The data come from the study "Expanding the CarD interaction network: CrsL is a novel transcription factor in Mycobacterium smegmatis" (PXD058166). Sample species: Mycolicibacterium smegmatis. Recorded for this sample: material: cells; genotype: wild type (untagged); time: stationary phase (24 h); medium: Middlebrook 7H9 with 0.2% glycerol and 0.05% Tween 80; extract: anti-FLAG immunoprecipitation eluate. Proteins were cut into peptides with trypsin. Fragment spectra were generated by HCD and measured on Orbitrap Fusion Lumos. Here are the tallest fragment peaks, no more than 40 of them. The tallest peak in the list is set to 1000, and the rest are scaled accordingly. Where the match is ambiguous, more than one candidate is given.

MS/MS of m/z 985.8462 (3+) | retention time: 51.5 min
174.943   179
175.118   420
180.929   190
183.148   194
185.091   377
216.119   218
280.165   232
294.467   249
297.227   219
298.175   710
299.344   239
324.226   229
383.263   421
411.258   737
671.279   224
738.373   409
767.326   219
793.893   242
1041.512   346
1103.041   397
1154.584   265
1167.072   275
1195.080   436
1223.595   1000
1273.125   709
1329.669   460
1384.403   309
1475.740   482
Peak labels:
1223.595 → y22^2
411.258 → b4
298.175 → b3
1273.125 → y23^2
1475.740 → y13
1329.669 → y24^2
1195.080 → y21^2
383.263 → a4
175.118 → y1
738.373 → y13^2
185.091 → b2
1041.512 → y9
1154.584 → y10
793.893 → y14-18^2
280.165 → b3-18
324.226 → internal PIL
Rank 1: SPILVGGQMLNLQEPSHLHVMGEVVDR
Confidence: good, 90%
Formula: C128H211N37O39S2; Monoisotopic mass: 2954.5106 Da; Matched intensity: 72%; Backbone bonds with an ion: 9 of 26; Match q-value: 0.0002; From protein: Galactofuranosyltransferase GlfT2 (glfT2, A0R628); Organism: Mycolicibacterium smegmatis